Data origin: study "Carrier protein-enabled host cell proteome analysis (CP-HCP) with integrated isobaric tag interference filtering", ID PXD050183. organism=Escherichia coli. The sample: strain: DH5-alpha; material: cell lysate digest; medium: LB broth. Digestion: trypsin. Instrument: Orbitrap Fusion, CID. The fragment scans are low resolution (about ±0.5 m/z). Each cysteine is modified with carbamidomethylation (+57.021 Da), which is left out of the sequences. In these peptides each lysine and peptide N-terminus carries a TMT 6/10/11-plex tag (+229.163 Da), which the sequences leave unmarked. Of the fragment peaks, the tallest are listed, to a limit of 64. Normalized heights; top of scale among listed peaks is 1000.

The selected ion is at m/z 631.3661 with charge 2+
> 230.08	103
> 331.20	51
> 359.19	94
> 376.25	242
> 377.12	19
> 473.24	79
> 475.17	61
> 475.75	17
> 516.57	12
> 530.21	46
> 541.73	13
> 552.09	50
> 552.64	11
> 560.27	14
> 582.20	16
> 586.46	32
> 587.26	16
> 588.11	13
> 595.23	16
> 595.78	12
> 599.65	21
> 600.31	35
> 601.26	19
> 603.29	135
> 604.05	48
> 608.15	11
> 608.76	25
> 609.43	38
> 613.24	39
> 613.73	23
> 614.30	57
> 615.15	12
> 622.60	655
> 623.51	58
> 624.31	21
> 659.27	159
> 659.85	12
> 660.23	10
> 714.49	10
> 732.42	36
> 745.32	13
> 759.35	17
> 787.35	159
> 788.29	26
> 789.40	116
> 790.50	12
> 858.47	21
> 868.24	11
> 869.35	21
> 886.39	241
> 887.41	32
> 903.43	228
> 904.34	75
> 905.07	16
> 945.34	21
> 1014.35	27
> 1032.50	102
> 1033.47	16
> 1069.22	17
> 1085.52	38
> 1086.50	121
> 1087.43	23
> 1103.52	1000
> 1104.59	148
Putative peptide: ENGEQVK
Reliability: 99%
Precursor error: +7.7 ppm
Explained intensity: 52%
Backbone bonds with an ion: 6 of 6
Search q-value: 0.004
Protein's organism: Escherichia coli
Observed mass: 1260.718 Da
Specificity: one end was not made by the enzyme
Order not shown by the fragments: none
Ions assigned:
mz,ion
331.20,a1
359.19,b1
376.25,y1
377.12,y1+i
473.24,b2
475.17,y2
530.21,b3
603.29,y3
622.60,precursor-H2O^2
659.27,b4
732.42,y4
787.35,b5
788.29,b5+i
789.40,y5
790.50,y5+i
858.47,a6
869.35,b6-NH3
886.39,b6
887.41,b6+i
903.43,y6
904.34,y6+i